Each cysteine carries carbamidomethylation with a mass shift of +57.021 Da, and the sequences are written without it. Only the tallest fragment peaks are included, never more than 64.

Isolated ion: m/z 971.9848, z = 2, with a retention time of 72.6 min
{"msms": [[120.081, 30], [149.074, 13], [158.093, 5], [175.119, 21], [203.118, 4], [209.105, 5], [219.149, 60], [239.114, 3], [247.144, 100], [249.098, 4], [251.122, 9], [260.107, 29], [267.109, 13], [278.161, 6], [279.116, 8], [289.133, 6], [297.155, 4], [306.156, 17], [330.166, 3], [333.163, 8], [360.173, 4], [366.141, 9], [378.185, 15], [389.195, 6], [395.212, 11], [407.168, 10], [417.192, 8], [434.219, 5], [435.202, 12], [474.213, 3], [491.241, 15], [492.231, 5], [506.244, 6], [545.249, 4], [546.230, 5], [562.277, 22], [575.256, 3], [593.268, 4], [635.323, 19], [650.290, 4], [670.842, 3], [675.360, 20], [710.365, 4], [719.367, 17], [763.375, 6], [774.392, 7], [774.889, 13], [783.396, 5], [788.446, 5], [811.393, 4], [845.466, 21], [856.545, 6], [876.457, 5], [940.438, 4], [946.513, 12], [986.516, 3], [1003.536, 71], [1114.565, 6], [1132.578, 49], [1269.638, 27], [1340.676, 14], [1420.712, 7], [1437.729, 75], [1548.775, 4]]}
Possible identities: {"VFMQPAHEGTGIIAGGAMR": 0.99}
Modified residues: none
Molecular formula: C84H135N25O24S2
Precursor error: -0.1 ppm
Bonds covered: 16 of 18
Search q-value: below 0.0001
Protein match: Small ribosomal subunit protein uS5 (rpsE, B4F1K1)
Position in protein: 94-112
Protein's organism: Proteus mirabilis
Order taken from the database: V1-F2, G16-A17
Fragment matches: immonium F 120.081 | y1-NH3 158.093 | y1 175.119 | internal-AH 209.105 | a2 219.149 | internal-HE-CO 239.114 | b2 247.144 | internal-HE-H2O 249.098 | internal-FM-CO 251.122 | internal-MQ 260.107 | internal-HE 267.109 | internal-FM 279.116 | y2-NH3 289.133 | internal-QPA 297.155 | y2 306.156 | b3-H2O 360.173 | b3 378.185 | y4-NH3 417.192 | y4 434.219 | internal-PAHE 435.202 | y5-NH3 474.213 | y5 491.241 | b4 506.244 | y6-NH3 545.249 | y6 562.277 | internal-PAHEGT 593.268 | y13²⁺ 635.323 | y14²⁺ 670.842 | y7 675.360 | y15-H2O²⁺ 710.365 | y15²⁺ 719.367 | y16-H2O²⁺ 774.392 | b16-H2O²⁺ 774.889 | y16²⁺ 783.396 | y8 788.446 | b7 811.393 | y9 845.466 | b8 940.438 | y10 946.513 | y11-NH3 986.516 | y11 1003.536 | y12-H2O 1114.565 | y12 1132.578 | y13 1269.638 | y14 1340.676 | y15-NH3 1420.712 | y15 1437.729 | b16-H2O 1548.775

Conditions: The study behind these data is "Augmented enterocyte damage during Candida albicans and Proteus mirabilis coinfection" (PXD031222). The study's record names Candida albicans and Proteus mirabilis HI4320. Recorded for this sample: strain: HI4320; medium: KBM cell culture medium; treatment: none (unconditioned medium); time: 5 h. The digestion used trypsin. Source instrument: Q Exactive HF.